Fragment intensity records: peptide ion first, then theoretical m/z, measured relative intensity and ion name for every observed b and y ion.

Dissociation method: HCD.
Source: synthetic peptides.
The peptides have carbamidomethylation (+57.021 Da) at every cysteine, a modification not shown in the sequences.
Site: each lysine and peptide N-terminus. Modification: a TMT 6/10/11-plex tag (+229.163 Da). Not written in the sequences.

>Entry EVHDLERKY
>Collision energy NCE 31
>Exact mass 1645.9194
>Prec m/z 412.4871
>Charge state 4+
mass/charge|Relative|Ion
182.081|2|y1
298.174|11|b3(2+)
348.224|4|y3(2+)
355.687|15|b4(2+)
359.213|52|b1
370.203|1|b7(3+)
397.222|17|y7(3+)
412.229|3|b5(2+)
412.745|56|y4(2+)
458.281|54|b2
469.287|35|y5(2+)
476.750|3|b6(2+)
526.801|100|y6(2+)
539.339|7|y2
595.340|17|b3
644.864|4|y8(2+)
710.367|2|b4

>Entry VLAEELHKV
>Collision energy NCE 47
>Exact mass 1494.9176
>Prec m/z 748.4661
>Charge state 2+
mass/charge|Relative|Ion
329.239|100|b1
442.323|57|b2
475.344|44|y2
513.360|41|b3
612.403|25|y3
642.402|48|b4
725.487|7|y4
771.445|65|b5
854.530|3|y5
884.529|17|b6
983.572|2|y6
1021.588|3|b7
1054.609|2|y7
1167.693|2|y8

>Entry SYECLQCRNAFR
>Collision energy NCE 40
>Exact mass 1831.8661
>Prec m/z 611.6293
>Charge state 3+
mass/charge|Relative|Ion
175.119|100|y1
317.202|32|b1
322.187|10|y2
332.188|3|y5(2+)
393.224|16|y3
412.203|3|y6(2+)
476.233|3|y7(2+)
480.266|45|b2
507.267|24|y4
532.775|3|y8(2+)
609.308|84|b3
612.790|14|y9(2+)
663.369|1|y5
663.810|10|b8(2+)
677.311|5|y10(2+)
720.832|20|b9(2+)
756.350|9|b10(2+)
758.843|8|y11(2+)
769.339|56|b4
823.399|2|y6
829.884|16|b11(2+)
882.423|14|b5
1010.481|8|b6
1064.542|5|y8
1170.512|2|b7